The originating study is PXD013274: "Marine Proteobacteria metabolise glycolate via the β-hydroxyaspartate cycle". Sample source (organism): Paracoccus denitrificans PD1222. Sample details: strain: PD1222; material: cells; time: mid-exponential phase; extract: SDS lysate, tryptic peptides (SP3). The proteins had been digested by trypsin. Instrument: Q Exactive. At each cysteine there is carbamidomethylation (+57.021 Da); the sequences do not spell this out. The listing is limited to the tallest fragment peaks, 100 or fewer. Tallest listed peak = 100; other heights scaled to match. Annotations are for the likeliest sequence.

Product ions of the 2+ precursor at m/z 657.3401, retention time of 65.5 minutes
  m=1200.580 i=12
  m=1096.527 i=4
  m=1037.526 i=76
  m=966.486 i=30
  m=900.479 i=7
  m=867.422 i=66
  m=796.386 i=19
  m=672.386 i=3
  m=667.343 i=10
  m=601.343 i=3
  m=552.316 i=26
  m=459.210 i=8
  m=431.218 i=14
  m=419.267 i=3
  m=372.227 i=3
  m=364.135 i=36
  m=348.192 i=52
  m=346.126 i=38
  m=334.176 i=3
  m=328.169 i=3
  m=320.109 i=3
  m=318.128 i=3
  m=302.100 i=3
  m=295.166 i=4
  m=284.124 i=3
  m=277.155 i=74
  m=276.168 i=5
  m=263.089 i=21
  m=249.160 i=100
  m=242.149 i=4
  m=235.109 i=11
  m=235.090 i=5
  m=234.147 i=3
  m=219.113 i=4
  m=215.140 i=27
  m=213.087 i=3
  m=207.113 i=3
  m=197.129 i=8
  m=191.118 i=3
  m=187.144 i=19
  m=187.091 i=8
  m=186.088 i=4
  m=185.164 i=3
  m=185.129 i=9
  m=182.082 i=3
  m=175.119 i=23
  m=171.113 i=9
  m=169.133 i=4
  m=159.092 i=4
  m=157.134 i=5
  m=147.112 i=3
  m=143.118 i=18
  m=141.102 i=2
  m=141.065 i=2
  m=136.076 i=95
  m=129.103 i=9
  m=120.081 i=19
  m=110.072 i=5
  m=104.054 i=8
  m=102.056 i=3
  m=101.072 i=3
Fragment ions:
175.119	y1
276.168	y2
552.316	y4
667.343	y5
334.176	y5++
796.386	y6
867.422	y7
966.486	y8
1037.526	y9
1200.580	y10
277.155	b2
348.192	b3
372.227	y3-NH3
249.160	a2
143.118	int(AV-CO)
171.113	int(AV)
187.144	int(LT-CO)
197.129	int(LT-H2O)
207.113	int(YA-CO)
215.140	int(LT)
235.109	int(YA)
242.149	int(AVA)
102.056	imm(E)
136.076	imm(Y)
Interpretation: IYAVAEDYLTR
Certainty: 99%
PTMs: none; Calculated mass: 1312.6663 Da; Error: -0.5 ppm; Bonds covered: 9 of 10; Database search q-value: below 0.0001; From protein: Uncharacterized 14.7 kDa protein in nqo3 5'region (P29909); Organism: Paracoccus denitrificans